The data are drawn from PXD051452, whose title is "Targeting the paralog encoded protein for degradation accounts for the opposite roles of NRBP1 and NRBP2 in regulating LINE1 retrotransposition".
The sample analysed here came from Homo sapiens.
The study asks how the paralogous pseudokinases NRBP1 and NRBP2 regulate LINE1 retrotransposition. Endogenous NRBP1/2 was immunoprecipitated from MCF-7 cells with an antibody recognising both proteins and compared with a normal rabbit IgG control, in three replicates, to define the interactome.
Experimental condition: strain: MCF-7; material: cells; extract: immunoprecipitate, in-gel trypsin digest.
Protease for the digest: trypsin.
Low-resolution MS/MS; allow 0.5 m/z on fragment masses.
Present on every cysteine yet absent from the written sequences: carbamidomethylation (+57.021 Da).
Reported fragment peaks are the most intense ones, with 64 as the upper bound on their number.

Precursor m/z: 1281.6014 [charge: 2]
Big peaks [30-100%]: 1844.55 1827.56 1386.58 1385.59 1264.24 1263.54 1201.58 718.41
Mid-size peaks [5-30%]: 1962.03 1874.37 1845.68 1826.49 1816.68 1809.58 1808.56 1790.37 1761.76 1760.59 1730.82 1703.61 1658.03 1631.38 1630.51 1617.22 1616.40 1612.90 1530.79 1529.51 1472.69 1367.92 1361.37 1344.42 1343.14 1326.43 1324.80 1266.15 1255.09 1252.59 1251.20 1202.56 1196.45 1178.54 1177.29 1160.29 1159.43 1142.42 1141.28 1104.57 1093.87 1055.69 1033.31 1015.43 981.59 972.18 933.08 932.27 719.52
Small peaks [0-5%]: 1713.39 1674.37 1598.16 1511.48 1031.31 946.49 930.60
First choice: AVSEDVSNGSSGSPSPGDTLPW[+3.9949]NLGK (high, 85%)
Theoretical neutral mass: 2561.1882 Da
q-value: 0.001
Measured neutral mass: 2561.188 Da
Order not shown by the fragments: A1-V2, S3-V6, S7-N8, P14-S15, G17-D18, T19-L20, P21-K26
Fragment ions: y13 (1385.59) | y6 (718.41) | y11 (1201.58) | y13 M+1 (1386.58) | b20 (1844.55) | b20-NH3 (1827.56) | b20 M+1 (1845.68) | b13-NH3 (1160.29) | b20-H2O (1826.49) | y16 M+1 (1617.22) | b13 (1177.29) | y6 M+1 (719.52) | y16 (1616.40) | b15 (1361.37) | y8 (932.27) | b13-H2O (1159.43) | y15 (1529.51) | y11 M+1 (1202.56) | b18 (1630.51) | y24^2 (1196.45) | y17 (1703.61) | y8 M+1 (933.08) | b11-H2O (1015.43) | b15-NH3 (1344.42) | y14 (1472.69) | y18 M+1 (1761.76) | y20^2 (981.59) | a20 (1816.68) | b11 (1033.31) | y18 (1760.59) | y10 (1104.57) | b18 M+1 (1631.38) | b19-H2O (1713.39) | y15-H2O (1511.48)